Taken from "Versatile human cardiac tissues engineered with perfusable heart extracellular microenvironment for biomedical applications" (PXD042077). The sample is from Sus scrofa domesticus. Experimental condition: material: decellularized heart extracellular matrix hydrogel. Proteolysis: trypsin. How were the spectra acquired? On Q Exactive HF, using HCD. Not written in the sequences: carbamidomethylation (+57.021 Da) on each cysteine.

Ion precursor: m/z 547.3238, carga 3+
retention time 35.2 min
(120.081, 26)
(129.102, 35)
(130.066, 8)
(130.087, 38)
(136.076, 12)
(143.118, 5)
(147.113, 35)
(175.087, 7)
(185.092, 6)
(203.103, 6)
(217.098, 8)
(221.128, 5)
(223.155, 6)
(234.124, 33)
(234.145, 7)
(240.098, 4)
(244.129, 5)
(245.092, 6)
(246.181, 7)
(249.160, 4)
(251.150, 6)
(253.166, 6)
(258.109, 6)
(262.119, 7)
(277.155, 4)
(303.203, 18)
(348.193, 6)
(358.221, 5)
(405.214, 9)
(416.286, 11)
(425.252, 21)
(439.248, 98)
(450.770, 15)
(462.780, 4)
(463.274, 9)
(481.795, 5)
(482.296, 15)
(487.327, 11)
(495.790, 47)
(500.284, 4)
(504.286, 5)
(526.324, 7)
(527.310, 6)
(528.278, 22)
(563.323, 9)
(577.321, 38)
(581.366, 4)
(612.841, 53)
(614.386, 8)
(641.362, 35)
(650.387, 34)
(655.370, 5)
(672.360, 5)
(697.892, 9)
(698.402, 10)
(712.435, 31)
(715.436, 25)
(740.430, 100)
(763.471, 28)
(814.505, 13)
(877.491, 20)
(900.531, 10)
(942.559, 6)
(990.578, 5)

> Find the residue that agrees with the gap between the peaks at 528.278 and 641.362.
The gap is 113.084, which matches leucine or isoleucine (L/I), residue mass 113.084.

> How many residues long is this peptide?
A total of 14 residues.

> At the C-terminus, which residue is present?
Residue: lysine (K).

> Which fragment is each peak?
147.113 = y1; 246.181 = y2; 303.203 = y3; 416.286 = y4; 487.327 = y5; 650.387 = y6; 763.471 = y7; 900.531 = y8; 450.770 = y8++; 528.278 = b4; 641.362 = b5; 740.430 = b6; 877.491 = b7; 439.248 = b7++; 990.578 = b8; 495.790 = b8++; 577.321 = b9++; 612.841 = b10++; 697.892 = b12++; 129.102 = y1-H2O; 130.087 = y1-NH3; 253.166 = b2-NH3; 500.284 = a4; 712.435 = a6; 223.155 = int HI-CO; 249.160 = int IY-CO; 251.150 = int HI; 277.155 = int IY; 348.193 = int IYA; 405.214 = int YAIG; 136.076 = imm Y

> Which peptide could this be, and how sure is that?
1) LREELVHIYAIGVK (high, 99%)

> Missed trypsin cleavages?
The count is 1, after R2.

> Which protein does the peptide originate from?
Collagen type VI alpha 6 chain (COL6A6, A0A4X1UYQ5), residues 558 to 571 (other genes whose proteins hold it: 8).

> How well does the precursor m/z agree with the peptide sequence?
That is an error of +2.3 ppm, since the calculated m/z is 547.3225.